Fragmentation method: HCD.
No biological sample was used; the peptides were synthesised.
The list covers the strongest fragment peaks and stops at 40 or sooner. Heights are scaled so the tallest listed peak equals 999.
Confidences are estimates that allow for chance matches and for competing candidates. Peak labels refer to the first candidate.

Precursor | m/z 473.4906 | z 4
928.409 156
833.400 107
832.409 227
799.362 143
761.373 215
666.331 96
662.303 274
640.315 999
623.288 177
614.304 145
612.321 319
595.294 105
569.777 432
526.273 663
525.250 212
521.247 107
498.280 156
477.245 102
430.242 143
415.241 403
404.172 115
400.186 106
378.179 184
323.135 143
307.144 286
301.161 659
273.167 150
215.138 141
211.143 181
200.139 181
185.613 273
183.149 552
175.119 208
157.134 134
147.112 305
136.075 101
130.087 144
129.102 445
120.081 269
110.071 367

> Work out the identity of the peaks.
* 147.112 = y1 +K
* 307.144 = y2 +C(+57.02)
* 378.179 = y3 +A
* 525.250 = y4 +F
* 662.303 = y5 +H
* 799.362 = y6 +H
* 400.186 = y6++
* 928.409 = y7 +E
* 521.247 = y8++ +I
* 569.777 = y9++ +P
* 301.161 = b3 +RGS
* 526.273 = b5 +PQ
* 640.315 = b6 +N
* 129.102 = y1-H2O
* 130.087 = y1-NH3
* 623.288 = b6-NH3
* 273.167 = a3
* 498.280 = a5
* 612.321 = a6
* 183.149 = int LP-CO
* 211.143 = int LP
* 477.245 = int PIEH
* 614.304 = int PIEHH
* 761.373 = int PIEHHF
* 110.071 = H immonium
* 120.081 = F immonium

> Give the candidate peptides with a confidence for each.
RGSPQNLPIEHHFAC(+57.02)K 0.99

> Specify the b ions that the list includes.
b3, b5 and b6.